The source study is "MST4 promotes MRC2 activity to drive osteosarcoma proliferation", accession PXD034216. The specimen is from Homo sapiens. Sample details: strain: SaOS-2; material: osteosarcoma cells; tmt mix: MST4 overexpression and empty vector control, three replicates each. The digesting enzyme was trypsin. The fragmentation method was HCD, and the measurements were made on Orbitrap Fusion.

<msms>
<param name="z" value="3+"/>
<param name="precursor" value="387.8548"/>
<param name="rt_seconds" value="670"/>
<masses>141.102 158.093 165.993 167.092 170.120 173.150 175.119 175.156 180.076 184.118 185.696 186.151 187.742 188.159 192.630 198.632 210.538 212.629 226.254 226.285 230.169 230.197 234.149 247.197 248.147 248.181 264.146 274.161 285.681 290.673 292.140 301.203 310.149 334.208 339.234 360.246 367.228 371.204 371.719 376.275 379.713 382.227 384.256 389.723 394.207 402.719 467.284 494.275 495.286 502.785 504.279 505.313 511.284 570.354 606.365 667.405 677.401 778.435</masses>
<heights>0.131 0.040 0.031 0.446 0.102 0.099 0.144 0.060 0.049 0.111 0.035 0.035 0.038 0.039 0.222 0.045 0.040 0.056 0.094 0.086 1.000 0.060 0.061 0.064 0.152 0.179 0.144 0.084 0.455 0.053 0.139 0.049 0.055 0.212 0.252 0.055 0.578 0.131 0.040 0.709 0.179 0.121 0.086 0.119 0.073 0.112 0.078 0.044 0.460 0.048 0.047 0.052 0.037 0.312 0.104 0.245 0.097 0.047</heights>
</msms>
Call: (+229.16)-HQEM(+15.99)ESR - moderate
Measured neutral mass: 1160.543 Da
What each peak is: whole tag = 230.17; b1 = 367.23; b2 = 495.29; a1 = 339.23; b2²⁺ = 248.15; y1 = 175.12; b1²⁺ = 184.12; y1-NH3 = 158.09